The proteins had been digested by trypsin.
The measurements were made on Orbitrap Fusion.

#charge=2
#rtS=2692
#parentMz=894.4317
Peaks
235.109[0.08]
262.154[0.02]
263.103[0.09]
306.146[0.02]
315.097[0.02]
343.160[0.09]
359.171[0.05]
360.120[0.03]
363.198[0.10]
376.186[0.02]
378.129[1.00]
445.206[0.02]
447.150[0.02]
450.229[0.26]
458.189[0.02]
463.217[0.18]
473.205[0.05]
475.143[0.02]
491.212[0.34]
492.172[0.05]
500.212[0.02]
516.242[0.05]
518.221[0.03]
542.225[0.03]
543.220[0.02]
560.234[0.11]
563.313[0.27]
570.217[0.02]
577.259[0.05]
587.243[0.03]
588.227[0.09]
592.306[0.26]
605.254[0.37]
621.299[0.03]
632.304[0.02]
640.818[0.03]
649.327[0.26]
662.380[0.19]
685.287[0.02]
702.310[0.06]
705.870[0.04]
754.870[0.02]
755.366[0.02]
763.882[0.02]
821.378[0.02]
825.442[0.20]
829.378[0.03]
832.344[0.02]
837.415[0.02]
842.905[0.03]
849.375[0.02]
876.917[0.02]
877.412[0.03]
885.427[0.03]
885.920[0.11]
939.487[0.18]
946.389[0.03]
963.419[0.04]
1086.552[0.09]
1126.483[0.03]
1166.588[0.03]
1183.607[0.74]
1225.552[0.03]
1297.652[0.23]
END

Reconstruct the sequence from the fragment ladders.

The 2+ precursor ion, m/z 894.4317, has neutral mass 1786.849 Da.

y ions, from the C-terminus, starting at water plus a proton (19.018):
y2 262.154: +243.136 = possibly D + K, or R + S (order not shown)
y3 363.198: +101.044 = T
y4 450.229: +87.031 = S
y5 563.313: +113.084 = L/I
y6 662.380: +99.067 = V
y7 825.442: +163.062 = Y
y8 939.487: +114.045 = N
y9 1086.552: +147.065 = F
y10 1183.607: +97.055 = P
y11 1297.652: +114.045 = N
Last y -> MH+ (whole peptide): 490.20 = a gap of unknown composition

b ladder (N-terminus first), start = proton (1.007):
b2 263.103: +262.096 = possibly D + F, or M + M (order not shown)
b3 378.129: +115.026 = D
b4 491.212: +113.083 = L/I
b5 605.254: +114.042 = N
b6 702.310: +97.056 = P
b7 849.375: +147.065 = F
b8 963.419: +114.044 = N
b9 1126.483: +163.064 = Y
b10 1225.552: +99.069 = V

What the steps support is {262.096}DLNPFNYVLST{243.136}; they leave the rest open. L = Leu or Ile.

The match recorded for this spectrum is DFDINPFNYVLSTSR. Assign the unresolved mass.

Gap 262.096 -> DF (262.095)
Gap 243.136 -> SR (243.133)
Calculated mass 1786.853 Da; observed 1786.849 Da.

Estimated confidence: firm
Ion assignments: y2 = 262.154, y3 = 363.198, y4 = 450.229, y5 = 563.313, y6 = 662.380, y7 = 825.442, y8 = 939.487, y9 = 1086.552, y10 = 1183.607, y10^2+ = 592.306, y11 = 1297.652, y11^2+ = 649.327, y12^2+ = 705.870, b2 = 263.103, b3 = 378.129, b4 = 491.212, b5 = 605.254, b6 = 702.310, b7 = 849.375, b8 = 963.419, b9 = 1126.483, b10 = 1225.552, y10-NH3 = 1166.588, y11-NH3^2+ = 640.818, y13-NH3^2+ = 754.870, b3-H2O = 360.120, b4-H2O = 473.205, b5-H2O = 587.243, b5-NH3 = 588.227, b6-NH3 = 685.287, b7-NH3 = 832.344, b8-NH3 = 946.389, a2 = 235.109, a4 = 463.217, a5 = 577.259, a7 = 821.378, p-H2O^2+ = 885.427, p-NH3^2+ = 885.920, internal-DIN = 343.160, internal-NPF = 359.171, internal-FDI = 376.186, internal-PFNYV = 621.299, y13-NH3^2+ 13C = 755.366